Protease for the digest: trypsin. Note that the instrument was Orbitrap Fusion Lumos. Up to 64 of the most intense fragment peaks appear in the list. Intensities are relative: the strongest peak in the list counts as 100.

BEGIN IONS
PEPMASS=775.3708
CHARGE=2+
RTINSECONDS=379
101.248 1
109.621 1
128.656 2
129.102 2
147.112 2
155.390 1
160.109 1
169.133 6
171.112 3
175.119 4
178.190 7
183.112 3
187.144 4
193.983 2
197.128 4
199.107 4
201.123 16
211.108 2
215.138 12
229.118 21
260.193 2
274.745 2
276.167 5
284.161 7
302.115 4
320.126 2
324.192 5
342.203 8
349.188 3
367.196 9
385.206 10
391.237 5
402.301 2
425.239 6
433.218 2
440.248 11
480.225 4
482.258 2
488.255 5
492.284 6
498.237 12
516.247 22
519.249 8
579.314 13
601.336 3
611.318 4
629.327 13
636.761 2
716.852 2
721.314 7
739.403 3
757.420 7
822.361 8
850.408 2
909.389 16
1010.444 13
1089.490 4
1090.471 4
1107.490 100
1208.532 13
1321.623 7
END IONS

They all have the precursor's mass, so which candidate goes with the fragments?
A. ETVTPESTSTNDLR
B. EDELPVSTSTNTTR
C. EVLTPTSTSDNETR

C, sequence EVLTPTSTSDNETR.

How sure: 0.99
Peak annotations: 175.119 y1, 276.167 y2, 519.249 y4, 721.314 y6, 822.361 y7, 909.389 y8, 1010.444 y9, 1107.490 y10, 1208.532 y11, 1321.623 y12, 229.118 b2, 342.203 b3, 1089.490 y10-H2O, 1090.471 y10-NH3, 211.108 b2-H2O, 324.192 b3-H2O, 425.239 b4-H2O, 201.123 a2, 171.112 int. TP-CO, 187.144 int. LT-CO, 197.128 int. LT-H2O, 199.107 int. TP, 215.138 int. LT